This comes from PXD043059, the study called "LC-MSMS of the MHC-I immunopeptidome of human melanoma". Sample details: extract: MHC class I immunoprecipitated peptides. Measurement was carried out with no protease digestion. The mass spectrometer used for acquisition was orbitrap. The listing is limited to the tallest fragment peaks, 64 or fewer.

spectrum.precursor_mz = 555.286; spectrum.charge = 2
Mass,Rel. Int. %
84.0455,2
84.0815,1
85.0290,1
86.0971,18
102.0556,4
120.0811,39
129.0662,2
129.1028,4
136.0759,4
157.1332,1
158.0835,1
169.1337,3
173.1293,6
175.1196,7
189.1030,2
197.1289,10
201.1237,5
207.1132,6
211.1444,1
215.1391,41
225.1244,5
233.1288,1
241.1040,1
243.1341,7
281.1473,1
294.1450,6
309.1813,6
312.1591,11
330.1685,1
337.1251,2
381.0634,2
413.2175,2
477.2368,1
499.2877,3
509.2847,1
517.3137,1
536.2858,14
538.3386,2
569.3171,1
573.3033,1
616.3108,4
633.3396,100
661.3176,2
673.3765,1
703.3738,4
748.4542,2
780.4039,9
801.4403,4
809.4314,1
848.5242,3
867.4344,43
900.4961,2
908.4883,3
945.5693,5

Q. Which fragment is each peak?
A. y1 +R 175.12 | y4 +PTY 536.29 | y5 +P 633.34 | y6 +F 780.40 | y7 +S 867.43 | b2 +EI 243.13 | b3 +S 330.17 | b4 +F 477.24 | y5-NH3 616.31 | b2-H2O 225.12 | b3-H2O 312.16 | a1 102.06 | a2 215.14 | int(IS-CO) 173.13 | int(IS) 201.12 | imm(E-H2O) 84.05 | imm(L/I) 86.10 | imm(F) 120.08 | imm(Y) 136.08

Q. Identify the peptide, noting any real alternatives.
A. {"EISFPPTYR": "near certain"}

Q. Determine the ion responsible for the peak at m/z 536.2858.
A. Peak at m/z 536.2858, assigned y4: the last 4 residues (PTYR), charge 1+.

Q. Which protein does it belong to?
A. Phosphatidylinositol 3,4,5-trisphosphate 5-phosphatase 2 (INPPL1, O15357), residues 654 to 662.